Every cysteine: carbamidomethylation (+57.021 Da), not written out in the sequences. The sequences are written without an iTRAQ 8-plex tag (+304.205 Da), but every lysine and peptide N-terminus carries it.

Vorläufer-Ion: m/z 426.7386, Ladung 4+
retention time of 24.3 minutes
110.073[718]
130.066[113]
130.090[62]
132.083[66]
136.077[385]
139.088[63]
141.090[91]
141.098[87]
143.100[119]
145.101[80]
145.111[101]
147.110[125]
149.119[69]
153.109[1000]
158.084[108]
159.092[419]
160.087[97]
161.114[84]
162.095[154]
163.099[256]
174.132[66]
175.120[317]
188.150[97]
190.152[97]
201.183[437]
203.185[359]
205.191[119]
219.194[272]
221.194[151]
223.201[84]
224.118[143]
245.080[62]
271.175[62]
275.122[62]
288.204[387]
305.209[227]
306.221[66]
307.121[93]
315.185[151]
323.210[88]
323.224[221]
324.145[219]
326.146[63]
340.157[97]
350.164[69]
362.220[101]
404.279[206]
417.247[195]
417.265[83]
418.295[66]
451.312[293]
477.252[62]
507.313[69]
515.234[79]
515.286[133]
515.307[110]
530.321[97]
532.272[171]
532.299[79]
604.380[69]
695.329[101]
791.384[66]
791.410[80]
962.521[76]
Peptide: VLASTHFEPTAAR (fairly confident)
Modifications: only the fixed ones
Formula: C69[13C]7H122N21[15N]O22
Calculated monoisotopic mass: 1702.9309 Da
Error: -3.3 ppm
Share of listed intensity explained: 14%
Backbone bonds with an ion: 4 of 12
From protein: Aminopeptidase (ERAP1, A0ABI7WVQ6)
Organism: Felis catus
Observed mass: 1702.925 Da
Order not shown by the fragments: L2-H6, F7-E8, P9-A12
Labelled peaks: Imm-H 110.073; y1 175.120; b1 404.279; y5 515.286; y7 791.410

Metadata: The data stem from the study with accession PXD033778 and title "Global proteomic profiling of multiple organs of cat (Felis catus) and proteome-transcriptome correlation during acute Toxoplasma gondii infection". The biological material was derived from Felis catus. The protein sample was treated with trypsin for digestion. Instrument used: TripleTOF 5600.